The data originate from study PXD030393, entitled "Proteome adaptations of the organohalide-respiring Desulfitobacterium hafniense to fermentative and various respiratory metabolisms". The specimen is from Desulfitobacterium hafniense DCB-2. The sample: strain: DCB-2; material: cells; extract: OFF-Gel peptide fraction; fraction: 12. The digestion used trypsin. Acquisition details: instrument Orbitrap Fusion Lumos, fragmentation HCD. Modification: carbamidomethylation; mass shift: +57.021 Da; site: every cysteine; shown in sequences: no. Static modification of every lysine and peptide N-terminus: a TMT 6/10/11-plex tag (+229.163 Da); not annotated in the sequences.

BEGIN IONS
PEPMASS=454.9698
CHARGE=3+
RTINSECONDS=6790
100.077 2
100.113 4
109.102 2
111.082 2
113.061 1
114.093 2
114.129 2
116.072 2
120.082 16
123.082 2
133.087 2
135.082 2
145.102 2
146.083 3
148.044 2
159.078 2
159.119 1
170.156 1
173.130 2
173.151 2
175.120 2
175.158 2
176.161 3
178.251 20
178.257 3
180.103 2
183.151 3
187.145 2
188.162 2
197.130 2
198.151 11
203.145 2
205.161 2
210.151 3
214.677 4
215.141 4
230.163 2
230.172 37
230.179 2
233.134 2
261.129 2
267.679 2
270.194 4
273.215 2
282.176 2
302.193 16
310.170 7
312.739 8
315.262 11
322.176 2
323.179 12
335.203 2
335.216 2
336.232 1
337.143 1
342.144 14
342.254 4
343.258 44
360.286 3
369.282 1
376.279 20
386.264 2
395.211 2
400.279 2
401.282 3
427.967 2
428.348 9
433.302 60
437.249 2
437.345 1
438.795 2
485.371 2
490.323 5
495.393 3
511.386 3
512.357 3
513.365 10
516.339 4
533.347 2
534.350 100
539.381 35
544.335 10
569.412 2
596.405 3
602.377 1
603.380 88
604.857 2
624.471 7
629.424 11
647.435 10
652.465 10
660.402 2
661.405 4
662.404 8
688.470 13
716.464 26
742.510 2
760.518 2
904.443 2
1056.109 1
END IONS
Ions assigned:
m/z 159.078: int TG
m/z 187.145: int LT-CO
m/z 197.130: int LT-H2O
m/z 215.141: int LT
m/z 230.172: tag ion
m/z 233.134: int IM[Oxidation]-CO
m/z 261.129: int IM[Oxidation]
m/z 267.679: y3 2+
m/z 315.262: a1
m/z 343.258: b1
m/z 376.279: y1
m/z 428.348: a2
m/z 433.302: y2
m/z 516.339: y3-H2O
m/z 534.350: y3
m/z 539.381: b3-CH4SO
m/z 603.380: b3
m/z 629.424: y4-H2O
m/z 647.435: y4
m/z 652.465: b4-CH4SO
m/z 688.470: a4
m/z 716.464: b4
m/z 742.510: y5-H2O
m/z 760.518: y5
Interpretation: LIM[Oxidation]LLTGK
Chance of being right: 99%
Not ruled out: none in contention
Modified residues: oxidation on M3
Elemental formula: C57[13C]8H117N11[15N]2O15S
Calculated monoisotopic mass: 1361.8722 Da
Matched intensity: 64%
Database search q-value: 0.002
Protein's organism: Desulfitobacterium hafniense
Stretches of unproven order: I2-M3